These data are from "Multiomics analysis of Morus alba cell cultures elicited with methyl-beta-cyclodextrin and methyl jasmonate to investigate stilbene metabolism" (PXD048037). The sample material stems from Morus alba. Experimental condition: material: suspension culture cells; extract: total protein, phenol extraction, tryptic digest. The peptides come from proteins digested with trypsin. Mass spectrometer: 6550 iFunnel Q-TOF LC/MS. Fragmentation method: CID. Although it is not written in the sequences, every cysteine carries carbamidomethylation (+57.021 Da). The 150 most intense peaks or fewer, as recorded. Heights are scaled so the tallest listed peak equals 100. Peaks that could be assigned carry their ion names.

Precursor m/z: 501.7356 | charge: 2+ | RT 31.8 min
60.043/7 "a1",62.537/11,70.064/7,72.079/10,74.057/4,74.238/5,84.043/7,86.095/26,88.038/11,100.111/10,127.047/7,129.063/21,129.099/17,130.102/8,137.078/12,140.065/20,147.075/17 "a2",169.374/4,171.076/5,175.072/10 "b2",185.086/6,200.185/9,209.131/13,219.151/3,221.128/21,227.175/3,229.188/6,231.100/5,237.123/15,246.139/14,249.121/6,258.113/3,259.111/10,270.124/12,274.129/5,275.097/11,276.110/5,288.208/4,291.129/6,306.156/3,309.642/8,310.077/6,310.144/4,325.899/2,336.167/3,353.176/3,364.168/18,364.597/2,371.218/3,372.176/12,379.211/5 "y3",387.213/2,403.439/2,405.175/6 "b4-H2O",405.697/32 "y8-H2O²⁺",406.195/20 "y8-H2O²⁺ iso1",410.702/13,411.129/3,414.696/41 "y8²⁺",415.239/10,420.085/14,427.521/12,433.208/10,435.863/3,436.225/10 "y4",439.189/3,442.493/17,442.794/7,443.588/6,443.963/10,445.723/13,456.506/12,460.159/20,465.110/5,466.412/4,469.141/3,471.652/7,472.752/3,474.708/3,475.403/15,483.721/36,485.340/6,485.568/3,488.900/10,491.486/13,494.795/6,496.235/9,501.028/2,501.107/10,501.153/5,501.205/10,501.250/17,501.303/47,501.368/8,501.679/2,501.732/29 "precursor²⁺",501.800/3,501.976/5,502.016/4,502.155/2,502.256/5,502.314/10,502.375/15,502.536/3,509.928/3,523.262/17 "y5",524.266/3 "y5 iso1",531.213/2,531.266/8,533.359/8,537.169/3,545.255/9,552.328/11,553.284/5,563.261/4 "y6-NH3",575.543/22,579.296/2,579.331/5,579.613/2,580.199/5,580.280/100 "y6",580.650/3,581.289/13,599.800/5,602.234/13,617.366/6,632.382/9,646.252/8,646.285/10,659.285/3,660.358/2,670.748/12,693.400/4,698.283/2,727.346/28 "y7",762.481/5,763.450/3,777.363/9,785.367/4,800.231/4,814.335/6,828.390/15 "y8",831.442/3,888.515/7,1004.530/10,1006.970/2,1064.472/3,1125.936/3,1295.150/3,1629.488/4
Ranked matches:
1. SSTFGSGGFR | 0.99
Chemical formula: C43H63N13O15 | Theoretical neutral mass: 1001.4567 Da | Precursor mass error: -0.0 ppm | Intensity explained: 24% | Bonds covered: 6 of 9 | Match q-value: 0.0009 | Observed mass: 1001.457 Da